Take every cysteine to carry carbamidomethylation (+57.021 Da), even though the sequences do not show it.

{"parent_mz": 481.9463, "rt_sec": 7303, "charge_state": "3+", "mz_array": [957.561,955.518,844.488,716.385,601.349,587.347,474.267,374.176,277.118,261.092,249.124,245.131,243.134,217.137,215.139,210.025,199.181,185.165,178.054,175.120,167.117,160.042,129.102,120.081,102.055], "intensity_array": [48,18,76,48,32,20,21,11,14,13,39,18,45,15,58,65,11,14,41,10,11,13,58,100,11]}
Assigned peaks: 175.120 -> y1, 474.267 -> y4, 587.347 -> y5, 716.385 -> y6, 844.488 -> y7, 957.561 -> y8, 601.349 -> y10^2+, 243.134 -> b2, 374.176 -> b3, 215.139 -> a2, 217.137 -> MI-28 internal, 245.131 -> MI internal, 261.092 -> EM internal, 102.055 -> E immonium
Peptide matches:
  IEMIIKELGLER (prob. 99%)
Mods: none
Formula: C64H114N16O19S
Monoisotopic mass: 1442.8167 Da
Share of listed intensity explained: 53%
Bond coverage: 8 of 11
Neutral mass: 1442.817 Da

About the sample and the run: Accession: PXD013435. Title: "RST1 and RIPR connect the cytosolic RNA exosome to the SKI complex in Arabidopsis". Species: Arabidopsis thaliana. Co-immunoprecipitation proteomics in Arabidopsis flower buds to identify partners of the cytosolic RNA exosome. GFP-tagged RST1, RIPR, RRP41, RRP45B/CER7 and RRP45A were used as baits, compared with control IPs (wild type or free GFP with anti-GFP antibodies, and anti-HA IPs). Sample details: strain: Col-0; material: flower buds. Proteins were proteolysed with trypsin. MS/MS acquired on Q Exactive.